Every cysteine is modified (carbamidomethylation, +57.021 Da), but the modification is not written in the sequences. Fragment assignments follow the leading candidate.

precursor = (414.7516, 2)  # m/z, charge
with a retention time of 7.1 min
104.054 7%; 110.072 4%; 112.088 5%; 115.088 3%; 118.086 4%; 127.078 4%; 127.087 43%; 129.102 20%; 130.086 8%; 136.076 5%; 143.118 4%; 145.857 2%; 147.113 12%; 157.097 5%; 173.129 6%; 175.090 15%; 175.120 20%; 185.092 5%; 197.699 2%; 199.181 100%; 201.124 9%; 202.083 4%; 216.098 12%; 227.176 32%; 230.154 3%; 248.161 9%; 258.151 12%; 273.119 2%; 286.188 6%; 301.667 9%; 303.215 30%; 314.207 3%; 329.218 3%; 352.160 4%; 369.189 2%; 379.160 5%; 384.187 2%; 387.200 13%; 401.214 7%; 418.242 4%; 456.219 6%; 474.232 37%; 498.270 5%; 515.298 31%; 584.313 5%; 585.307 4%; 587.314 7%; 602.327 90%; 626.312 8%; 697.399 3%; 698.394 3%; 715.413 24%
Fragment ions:
m/z 112.088: immonium R-NH3
m/z 129.102: y1-H2O
m/z 130.086: y1-NH3
m/z 147.113: y1
m/z 157.097: internal SP-CO
m/z 173.129: internal LS-CO
m/z 185.092: internal SP
m/z 199.181: a2
m/z 201.124: internal LS
m/z 227.176: b2
m/z 258.151: y4^2+
m/z 286.188: y2-NH3
m/z 301.667: y5^2+
m/z 303.215: y2
m/z 314.207: b3
m/z 369.189: internal PDR
m/z 401.214: y3-NH3
m/z 418.242: y3
m/z 456.219: internal SPDR
m/z 498.270: y4-NH3
m/z 515.298: y4
m/z 584.313: y5-H2O
m/z 602.327: y5
m/z 697.399: y6-H2O
m/z 715.413: y6
Peptide matches: {"LLSPDRK": "99%"}
Calculated mass: 827.4865 Da
Explained intensity: 66%
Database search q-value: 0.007
Residues whose order the peaks leave open: none

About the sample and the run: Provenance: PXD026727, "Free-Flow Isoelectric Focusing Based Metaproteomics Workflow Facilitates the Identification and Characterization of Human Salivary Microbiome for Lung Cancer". A metaproteomics workflow combining differential centrifugation, filtration and free-flow isoelectric focusing (FFIEF) was developed to reduce host interference and enrich low-abundant bacteria in saliva. Pooled saliva microbiome samples from healthy subjects and lung cancer patients were fractionated into 8 FFIEF fractions and compared to characterise lung cancer-associated bacteria and functions. Saliva pellets cleaned by differential centrifugation and 5 µm filtration, FFIEF fractionated into 8 pooled fractions, SDS/urea lysis, FASP trypsin digestion; EASY-nLC 1000 with Q Exactive Plus, 120 min gradient, positive mode, top-20 DDA. Protease used: trypsin. Instrument: Q Exactive Plus, HCD.